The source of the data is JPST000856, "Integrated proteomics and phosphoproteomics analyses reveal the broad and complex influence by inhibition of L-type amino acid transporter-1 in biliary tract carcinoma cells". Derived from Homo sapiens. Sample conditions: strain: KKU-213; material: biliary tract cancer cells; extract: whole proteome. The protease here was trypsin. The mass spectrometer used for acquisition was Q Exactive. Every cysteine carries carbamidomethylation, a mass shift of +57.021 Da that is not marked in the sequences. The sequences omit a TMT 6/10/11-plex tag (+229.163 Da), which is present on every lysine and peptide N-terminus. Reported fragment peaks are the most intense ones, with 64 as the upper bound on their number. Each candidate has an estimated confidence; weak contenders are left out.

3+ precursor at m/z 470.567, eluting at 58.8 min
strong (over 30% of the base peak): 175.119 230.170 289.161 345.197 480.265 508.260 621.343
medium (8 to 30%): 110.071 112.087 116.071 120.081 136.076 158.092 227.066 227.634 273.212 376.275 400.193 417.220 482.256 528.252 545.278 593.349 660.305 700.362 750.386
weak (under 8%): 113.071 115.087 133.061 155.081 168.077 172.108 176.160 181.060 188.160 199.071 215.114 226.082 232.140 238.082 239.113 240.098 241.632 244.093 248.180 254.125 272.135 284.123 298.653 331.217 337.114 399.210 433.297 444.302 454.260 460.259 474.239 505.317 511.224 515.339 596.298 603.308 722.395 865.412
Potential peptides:
#1 DYLEDQQGGR [99%]
Modifications: only the fixed ones
Share of listed intensity explained: 68%
Backbone bonds with an ion: 9 of 9
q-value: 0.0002
Source protein: Squalene synthase (FDFT1, P37268)
Position in protein: 219-228
Species: Homo sapiens
Peak identities: 112.087 -> immonium R-NH3, 136.076 -> immonium Y, 158.092 -> y1-NH3, 175.119 -> y1, 215.114 -> y2-NH3, 230.170 -> intact tag, 232.140 -> y2, 244.093 -> internal DQ, 272.135 -> y3-NH3, 289.161 -> y3, 345.197 -> b1, 399.210 -> y4-H2O, 400.193 -> y4-NH3, 417.220 -> y4, 480.265 -> a2, 508.260 -> b2, 528.252 -> y5-NH3, 545.278 -> y5, 593.349 -> a3, 621.343 -> b3, 660.305 -> y6, 722.395 -> a4, 750.386 -> b4, 865.412 -> b5